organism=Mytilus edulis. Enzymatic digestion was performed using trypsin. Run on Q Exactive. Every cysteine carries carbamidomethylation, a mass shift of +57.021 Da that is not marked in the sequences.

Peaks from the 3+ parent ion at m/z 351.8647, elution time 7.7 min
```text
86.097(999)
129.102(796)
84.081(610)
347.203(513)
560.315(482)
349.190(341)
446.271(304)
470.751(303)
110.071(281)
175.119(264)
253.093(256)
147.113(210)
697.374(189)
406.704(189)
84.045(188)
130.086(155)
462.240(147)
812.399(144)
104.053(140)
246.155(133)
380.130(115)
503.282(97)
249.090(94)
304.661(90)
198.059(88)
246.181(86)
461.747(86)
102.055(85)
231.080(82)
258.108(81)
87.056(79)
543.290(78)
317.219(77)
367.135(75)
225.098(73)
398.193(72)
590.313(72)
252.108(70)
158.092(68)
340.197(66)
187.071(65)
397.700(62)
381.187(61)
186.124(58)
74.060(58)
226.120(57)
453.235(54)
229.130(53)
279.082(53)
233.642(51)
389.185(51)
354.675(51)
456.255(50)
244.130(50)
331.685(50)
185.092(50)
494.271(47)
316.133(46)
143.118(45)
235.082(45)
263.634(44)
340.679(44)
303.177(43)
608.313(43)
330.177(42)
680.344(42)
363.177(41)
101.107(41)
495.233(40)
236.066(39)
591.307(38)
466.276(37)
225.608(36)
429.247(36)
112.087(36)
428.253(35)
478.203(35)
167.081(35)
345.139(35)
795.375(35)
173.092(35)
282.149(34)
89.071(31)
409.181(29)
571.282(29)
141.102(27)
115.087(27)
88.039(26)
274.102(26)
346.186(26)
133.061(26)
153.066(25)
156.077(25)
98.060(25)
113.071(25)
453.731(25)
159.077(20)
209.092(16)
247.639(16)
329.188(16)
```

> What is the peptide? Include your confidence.
LKDHNVTAR (99%)

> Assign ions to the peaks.
175.12 [y1] | 246.16 [y2] | 347.20 [y3] | 446.27 [y4] | 560.32 [y5] | 697.37 [y6] | 349.19 [y6 2+] | 812.40 [y7] | 406.70 [y7 2+] | 470.75 [y8 2+] | 494.27 [b4] | 247.64 [b4 2+] | 608.31 [b5] | 304.66 [b5 2+] | 158.09 [y1-NH3] | 229.13 [y2-NH3] | 330.18 [y3-NH3] | 429.25 [y4-NH3] | 543.29 [y5-NH3] | 680.34 [y6-NH3] | 340.68 [y6-NH3 2+] | 795.38 [y7-NH3] | 397.70 [y7-H2O 2+] | 398.19 [y7-NH3 2+] | 461.75 [y8-H2O 2+] | 462.24 [y8-NH3 2+] | 466.28 [a4] | 346.19 [parent-NH3 3+] | 173.09 [TA internal] | 225.10 [DH-CO internal] | 244.13 [KD internal] | 252.11 [HN internal] | 253.09 [DH internal] | 367.14 [DHN internal] | 381.19 [KDH internal] | 495.23 [KDHN internal] | 74.06 [Imm-T] | 84.08 [Imm-K-NH3] | 86.10 [Imm-L/I] | 87.06 [Imm-N] | 88.04 [Imm-D] | 101.11 [Imm-K] | 110.07 [Imm-H] | 112.09 [Imm-R-NH3]

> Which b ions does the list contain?
b4 and b5.

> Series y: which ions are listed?
y1, y2, y3, y4, y5, y6, y7 and y8.

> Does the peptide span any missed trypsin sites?
1 (after K2).